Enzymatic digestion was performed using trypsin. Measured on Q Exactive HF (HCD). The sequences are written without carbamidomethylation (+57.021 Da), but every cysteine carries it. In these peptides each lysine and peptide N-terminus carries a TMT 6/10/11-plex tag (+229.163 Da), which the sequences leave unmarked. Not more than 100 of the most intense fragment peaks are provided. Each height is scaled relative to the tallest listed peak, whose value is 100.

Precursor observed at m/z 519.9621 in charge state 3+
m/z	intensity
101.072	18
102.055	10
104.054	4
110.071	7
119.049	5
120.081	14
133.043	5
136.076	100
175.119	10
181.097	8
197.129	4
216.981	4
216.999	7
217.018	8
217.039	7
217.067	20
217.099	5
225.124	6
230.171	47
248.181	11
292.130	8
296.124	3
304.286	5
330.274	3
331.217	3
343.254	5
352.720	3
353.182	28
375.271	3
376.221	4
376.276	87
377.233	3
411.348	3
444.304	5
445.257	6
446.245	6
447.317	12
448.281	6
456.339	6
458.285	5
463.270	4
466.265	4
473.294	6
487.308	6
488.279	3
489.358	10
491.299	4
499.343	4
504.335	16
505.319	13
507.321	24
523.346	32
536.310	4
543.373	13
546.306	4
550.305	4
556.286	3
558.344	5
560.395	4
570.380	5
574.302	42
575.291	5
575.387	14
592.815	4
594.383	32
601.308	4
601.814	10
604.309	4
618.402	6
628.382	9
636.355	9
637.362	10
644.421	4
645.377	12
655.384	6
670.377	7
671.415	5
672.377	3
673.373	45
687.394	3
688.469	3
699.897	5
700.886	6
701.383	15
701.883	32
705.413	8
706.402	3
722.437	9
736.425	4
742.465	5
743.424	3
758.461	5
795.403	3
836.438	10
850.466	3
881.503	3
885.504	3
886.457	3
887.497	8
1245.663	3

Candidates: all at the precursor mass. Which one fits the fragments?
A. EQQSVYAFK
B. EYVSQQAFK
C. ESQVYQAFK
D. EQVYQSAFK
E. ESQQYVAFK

Pick C, ESQVYQAFK. Matched b and y ions per candidate: 4 for A, 5 for B, 9 for C, 4 for D and 5 for E.

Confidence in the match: 99%
Annotation: 376.28 (y1) | 523.35 (y2) | 594.38 (y3) | 722.44 (y4) | 885.50 (y5) | 446.25 (b2) | 574.30 (b3) | 673.37 (b4) | 836.44 (b5) | 705.41 (y4-NH3) | 331.22 (a1) | 546.31 (a3) | 645.38 (a4) | 101.07 (imm Q) | 102.06 (imm E) | 120.08 (imm F) | 136.08 (imm Y) | 230.17 (intact tag)